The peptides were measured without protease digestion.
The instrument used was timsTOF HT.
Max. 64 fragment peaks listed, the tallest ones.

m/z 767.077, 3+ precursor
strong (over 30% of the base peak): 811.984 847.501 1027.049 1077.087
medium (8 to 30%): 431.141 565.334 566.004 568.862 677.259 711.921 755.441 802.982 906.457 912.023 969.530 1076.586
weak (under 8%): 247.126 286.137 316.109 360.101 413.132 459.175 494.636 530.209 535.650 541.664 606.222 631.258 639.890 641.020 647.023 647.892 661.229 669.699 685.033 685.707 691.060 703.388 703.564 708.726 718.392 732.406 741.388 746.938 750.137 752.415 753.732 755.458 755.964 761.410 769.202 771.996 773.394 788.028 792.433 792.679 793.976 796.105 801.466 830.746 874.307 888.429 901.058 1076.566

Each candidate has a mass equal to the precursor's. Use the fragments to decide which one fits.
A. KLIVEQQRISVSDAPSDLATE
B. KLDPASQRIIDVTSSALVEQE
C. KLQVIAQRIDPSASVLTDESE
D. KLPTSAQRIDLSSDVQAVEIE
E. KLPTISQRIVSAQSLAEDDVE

The peptide is KLPTISQRIVSAQSLAEDDVE (E). Ion types: b and y; matched: 2 for A, 1 for B, 1 for C, 1 for D and 13 for E.

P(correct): 99%
Marked peaks:
247.126,y2
360.101,int EDD
431.141,int AEDD
459.175,y4-H2O
568.862,b10^2+
606.222,y5
647.892,b12^2+
677.259,y6
711.921,b13^2+
746.938,b14-NH3^2+
755.441,b14^2+
761.410,p-NH3^3+
802.982,b15-H2O^2+
811.984,b15^2+
847.501,b16^2+
912.023,b17^2+
969.530,b18^2+
1027.049,b19^2+
1076.586,b20^2+